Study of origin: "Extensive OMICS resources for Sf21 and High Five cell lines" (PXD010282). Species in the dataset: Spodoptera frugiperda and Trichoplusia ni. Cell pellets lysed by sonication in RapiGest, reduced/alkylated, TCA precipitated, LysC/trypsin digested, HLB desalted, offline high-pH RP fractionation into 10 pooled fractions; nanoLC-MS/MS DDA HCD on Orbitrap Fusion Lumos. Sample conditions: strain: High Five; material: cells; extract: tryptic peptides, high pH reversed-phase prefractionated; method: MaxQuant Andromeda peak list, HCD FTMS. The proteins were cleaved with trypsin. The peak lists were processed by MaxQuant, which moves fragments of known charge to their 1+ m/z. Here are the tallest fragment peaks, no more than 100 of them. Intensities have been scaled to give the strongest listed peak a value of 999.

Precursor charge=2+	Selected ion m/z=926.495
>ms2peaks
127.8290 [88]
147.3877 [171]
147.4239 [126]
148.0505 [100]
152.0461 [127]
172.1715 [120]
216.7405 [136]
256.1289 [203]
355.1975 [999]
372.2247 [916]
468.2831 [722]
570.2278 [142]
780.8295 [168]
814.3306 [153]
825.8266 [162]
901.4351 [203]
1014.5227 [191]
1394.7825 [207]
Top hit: [+27.9949]-LNVLLQEIGQSQEPGAK [tentative]
Neutral mass: 1850.975 Da
Fragment matches:
256.1289 → b2
355.1975 → b3
372.2247 → y4
468.2831 → b4
901.4351 → y9
1014.5227 → y10